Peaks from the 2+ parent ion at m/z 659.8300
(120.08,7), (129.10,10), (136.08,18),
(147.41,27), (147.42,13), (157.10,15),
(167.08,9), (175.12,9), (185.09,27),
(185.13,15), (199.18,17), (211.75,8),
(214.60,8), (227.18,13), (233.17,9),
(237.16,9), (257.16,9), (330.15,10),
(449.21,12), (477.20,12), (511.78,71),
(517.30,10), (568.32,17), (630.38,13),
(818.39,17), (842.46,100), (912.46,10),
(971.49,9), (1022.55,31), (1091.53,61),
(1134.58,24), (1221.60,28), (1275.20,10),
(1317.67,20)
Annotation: [(517.30, "y4"), (630.38, "y5 +L"), (842.46, "y7 +PD"), (971.49, "y8 +E"), (1134.58, "y9 +Y"), (1221.60, "y10 +S"), (185.09, "b2 +PS"), (477.20, "b4 +YE"), (129.10, "y1-H2O"), (257.16, "y2-H2O"), (167.08, "b2-H2O"), (330.15, "b3-H2O"), (157.10, "a2"), (449.21, "a4"), (199.18, "internal LL-CO"), (227.18, "internal LL"), (136.08, "immonium Y")]
Leading candidate: PSYEPDLLEQK - 99%
Formula: C59H91N13O21
Cleavages seen: 6 of 10
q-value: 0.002
Protein: Bifunctional purine biosynthesis protein ATIC (LOC113500912, A0A7E5WBW0)
Specificity: one end was not made by the enzyme

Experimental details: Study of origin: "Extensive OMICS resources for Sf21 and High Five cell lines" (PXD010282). Species listed for the study: Spodoptera frugiperda and Trichoplusia ni. Sample details: strain: High Five; material: cells; extract: tryptic peptides, high pH reversed-phase prefractionated; method: MaxQuant Andromeda peak list, HCD FTMS. The proteins were cleaved with trypsin. Charge deconvolution was applied to those fragments whose charge was readable.